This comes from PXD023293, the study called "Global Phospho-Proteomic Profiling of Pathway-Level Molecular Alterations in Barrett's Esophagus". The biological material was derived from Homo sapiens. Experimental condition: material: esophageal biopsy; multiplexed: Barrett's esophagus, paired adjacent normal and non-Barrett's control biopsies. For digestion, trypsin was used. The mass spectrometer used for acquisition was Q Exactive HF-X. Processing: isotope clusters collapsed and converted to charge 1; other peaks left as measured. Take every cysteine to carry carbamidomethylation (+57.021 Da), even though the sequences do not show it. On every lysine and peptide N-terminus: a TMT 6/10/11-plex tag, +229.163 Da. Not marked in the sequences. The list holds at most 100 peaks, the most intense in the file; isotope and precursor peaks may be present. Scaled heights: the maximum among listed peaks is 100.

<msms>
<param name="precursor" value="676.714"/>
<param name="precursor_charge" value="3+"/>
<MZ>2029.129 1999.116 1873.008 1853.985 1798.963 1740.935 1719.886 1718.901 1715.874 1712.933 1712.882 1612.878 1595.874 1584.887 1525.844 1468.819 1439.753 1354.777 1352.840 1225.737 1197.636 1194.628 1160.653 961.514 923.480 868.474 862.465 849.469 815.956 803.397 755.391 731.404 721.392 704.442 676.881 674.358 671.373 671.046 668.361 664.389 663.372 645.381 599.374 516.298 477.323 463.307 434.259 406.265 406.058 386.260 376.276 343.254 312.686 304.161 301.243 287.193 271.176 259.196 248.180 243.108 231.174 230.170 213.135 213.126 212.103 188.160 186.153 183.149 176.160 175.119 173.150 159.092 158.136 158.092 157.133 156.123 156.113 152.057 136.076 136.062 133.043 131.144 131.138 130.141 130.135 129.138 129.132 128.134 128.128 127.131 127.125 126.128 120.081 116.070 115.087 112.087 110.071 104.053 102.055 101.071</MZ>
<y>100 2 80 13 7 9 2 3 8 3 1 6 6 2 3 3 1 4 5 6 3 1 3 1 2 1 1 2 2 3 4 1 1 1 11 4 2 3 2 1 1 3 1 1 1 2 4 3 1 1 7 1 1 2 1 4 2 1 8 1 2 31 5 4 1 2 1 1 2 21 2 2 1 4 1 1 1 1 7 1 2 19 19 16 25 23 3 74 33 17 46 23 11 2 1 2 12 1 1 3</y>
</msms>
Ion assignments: Imm-Q (101.071), Imm-E (102.055), Imm-R-NH3 (112.087), Imm-F (120.081), reporter ion (126.128), reporter ion (127.125), reporter ion (127.131), reporter ion (128.128), reporter ion (128.134), reporter ion (129.132), reporter ion (129.138), reporter ion (130.135), reporter ion (130.141), reporter ion (131.138), reporter ion (131.144), y1-NH3 (158.092), y1 (175.119), tag ion (230.170), tag ion isotope (231.174), a1 (259.196), y2-NH3 (271.176), b1 (287.193), a2 (406.265), b2 (434.259), b4 (668.361), prec-NH3(3+) (671.046), y6 (674.358), b5 (755.391), y7 (803.397), b12-NH3(2+) (862.465), b6 (868.474), y8 (1160.653), b7 (1225.737), b8 (1354.777), b9 (1468.819), b10 (1525.844), a11 (1584.887), b11 (1612.878), a12 (1712.933), b12 (1740.935)
Peptide call: GFFSSLKENGSQLR (secure, 99%)
Modified residues: only the fixed ones | Molecular formula: C85[13C]8H148N22[15N]2O26 | Share of listed intensity explained: 57% | Bond coverage: 12 of 13 | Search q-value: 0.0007 | Neutral mass: 2027.120 Da